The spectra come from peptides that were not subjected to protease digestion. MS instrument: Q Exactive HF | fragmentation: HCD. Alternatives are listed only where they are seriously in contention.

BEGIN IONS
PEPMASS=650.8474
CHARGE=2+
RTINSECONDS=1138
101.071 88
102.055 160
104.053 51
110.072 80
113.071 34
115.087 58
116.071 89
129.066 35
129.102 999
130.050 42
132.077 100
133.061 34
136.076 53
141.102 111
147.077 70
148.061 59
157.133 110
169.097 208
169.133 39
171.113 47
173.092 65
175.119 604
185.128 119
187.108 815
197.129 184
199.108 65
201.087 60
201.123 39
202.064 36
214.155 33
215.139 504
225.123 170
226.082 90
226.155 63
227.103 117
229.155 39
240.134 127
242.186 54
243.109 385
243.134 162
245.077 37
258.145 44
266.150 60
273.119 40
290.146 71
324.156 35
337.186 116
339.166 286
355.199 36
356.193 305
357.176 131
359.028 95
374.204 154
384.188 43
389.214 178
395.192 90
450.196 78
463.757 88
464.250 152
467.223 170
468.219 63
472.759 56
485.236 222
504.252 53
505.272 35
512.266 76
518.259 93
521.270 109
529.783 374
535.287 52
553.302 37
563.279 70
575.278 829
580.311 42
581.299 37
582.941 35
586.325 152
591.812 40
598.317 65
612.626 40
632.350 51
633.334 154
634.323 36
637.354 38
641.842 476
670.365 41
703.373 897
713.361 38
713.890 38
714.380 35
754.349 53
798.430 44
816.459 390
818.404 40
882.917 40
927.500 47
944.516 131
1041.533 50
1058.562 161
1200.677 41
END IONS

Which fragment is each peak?
ion	m/z
y6	703.373
y5	575.278
y1	175.119
a2	215.139
precursor-18^2+	641.842
y7	816.459
NQ internal	243.109
y9^2+	529.783
LNQ internal	356.193
b3-18	339.166
b4	485.236
y3	389.214
b2-18	225.123
b4-18	467.223
b2	243.134
y9	1058.562
a1	102.055
y8-17^2+	464.250
y10^2+	586.325
b3	357.176
y8	944.516
y9-17^2+	521.270
y4	518.259
y8-18^2+	463.757
imm Q	101.071
y2	290.146
b5	598.317
y8^2+	472.759
IK internal	242.186
y9-17	1041.533
b5-18	580.311
y2-17	273.119
b5-17	581.299
b6-17^2+	355.199

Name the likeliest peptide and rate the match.
ELNQIKGEVDR
Assignment confidence: high

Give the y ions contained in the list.
y1, y2, y3, y4, y5, y6, y7, y8, y9 and y10.

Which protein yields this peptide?
Fast skeletal muscle myosin heavy chain isoform 2 (G0YU49), residues 1567 to 1577; it is shared, with other genes numbering 3.

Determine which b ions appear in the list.
b2, b3, b4 and b5.